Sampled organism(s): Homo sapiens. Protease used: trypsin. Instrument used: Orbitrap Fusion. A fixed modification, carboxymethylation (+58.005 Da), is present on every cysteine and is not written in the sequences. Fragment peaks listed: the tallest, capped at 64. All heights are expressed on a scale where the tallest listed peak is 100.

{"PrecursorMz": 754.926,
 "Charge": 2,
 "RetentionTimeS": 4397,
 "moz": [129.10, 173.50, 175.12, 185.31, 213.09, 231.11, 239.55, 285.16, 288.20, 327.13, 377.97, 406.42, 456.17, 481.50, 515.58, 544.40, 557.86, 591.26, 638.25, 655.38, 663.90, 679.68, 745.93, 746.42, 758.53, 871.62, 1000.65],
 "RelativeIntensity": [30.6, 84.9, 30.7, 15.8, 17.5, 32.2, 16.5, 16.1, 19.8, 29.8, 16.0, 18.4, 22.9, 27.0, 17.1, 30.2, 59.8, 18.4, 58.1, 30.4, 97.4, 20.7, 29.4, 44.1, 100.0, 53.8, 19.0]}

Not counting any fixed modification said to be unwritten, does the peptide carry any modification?
Yep: cyclisation to pyroglutamate on the N-terminus.

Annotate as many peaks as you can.
y1 +R at 175.12, y2 +L at 288.20, y4 +KK at 544.40, y6 +TI at 758.53, y7 +I at 871.62, y8 +E at 1000.65, y9++ +N at 557.86, y11++ +PD at 663.90, b6 at 638.25, y11-NH3++ at 655.38, parent-H2O++ at 745.93, parent-NH3++ at 746.42, int. PDN at 327.13

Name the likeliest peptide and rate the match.
- [Gln->pyro-Glu]-QAPDNEITIKKLR | very strong

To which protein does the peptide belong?
Cell growth-regulating nucleolar protein (LYAR, Q9NX58), residues 321 to 333.

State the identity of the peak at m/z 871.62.
m/z 871.62 represents y7, namely the last 7 residues (ITIKKLR), charge 1+.

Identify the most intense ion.
For m/z 758.53, the assignment is y6: the last 6 residues (TIKKLR), charge 1+.